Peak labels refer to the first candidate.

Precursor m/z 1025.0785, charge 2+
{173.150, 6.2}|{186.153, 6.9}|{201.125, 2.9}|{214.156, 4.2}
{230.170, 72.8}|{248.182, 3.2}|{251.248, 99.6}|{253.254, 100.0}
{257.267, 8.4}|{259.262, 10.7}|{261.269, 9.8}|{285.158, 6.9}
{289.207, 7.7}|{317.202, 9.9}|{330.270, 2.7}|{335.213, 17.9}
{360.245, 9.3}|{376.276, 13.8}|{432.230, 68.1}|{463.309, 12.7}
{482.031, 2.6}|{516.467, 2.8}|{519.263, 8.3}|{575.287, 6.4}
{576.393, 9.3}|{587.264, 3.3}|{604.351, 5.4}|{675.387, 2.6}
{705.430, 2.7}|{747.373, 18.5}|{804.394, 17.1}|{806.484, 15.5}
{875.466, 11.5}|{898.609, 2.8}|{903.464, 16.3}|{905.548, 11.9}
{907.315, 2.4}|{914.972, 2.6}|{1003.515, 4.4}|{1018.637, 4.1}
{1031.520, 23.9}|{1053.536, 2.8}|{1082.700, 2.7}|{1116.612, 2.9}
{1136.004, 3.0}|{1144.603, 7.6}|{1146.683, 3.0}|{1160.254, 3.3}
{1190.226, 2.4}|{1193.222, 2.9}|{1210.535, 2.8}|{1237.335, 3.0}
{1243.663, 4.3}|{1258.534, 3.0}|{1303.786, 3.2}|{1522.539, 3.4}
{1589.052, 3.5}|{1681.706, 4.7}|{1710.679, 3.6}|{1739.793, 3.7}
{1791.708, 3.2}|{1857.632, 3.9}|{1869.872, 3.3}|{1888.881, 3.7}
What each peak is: 376.276 [y1]; 463.309 [y2]; 576.393 [y3]; 705.430 [y4]; 806.484 [y5]; 905.548 [y6]; 1018.637 [y7]; 1146.683 [y8]; 317.202 [b1]; 432.230 [b2]; 519.263 [b3]; 747.373 [b5]; 804.394 [b6]; 903.464 [b7]; 1031.520 [b8]; 1144.603 [b9]; 1243.663 [b10]; 289.207 [a1]; 875.466 [a7]; 1116.612 [a9]; 285.158 [internal-GVQ]; 230.170 [cleaved tag]
Possible identities:
  (tmt)-SN(deam)SLDGVQIVTELSK(tmt) [99%]
Calculated mass: 2048.1407 Da | Mass error: +0.9 ppm | Intensity explained: 48% | Protein: Vitellogenin (MGAL_10B083961, A0A8B6F3S5) | Location: 1634-1648 | Residues whose order the peaks leave open: L4-D5

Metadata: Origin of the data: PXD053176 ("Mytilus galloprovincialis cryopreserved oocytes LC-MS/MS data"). Organism of origin: Mytilus galloprovincialis. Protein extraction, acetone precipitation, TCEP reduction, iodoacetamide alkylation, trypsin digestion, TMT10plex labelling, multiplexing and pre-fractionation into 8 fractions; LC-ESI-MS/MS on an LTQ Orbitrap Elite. The protein sample was treated with trypsin for digestion. Measurements were performed with LTQ Orbitrap Elite as the instrument.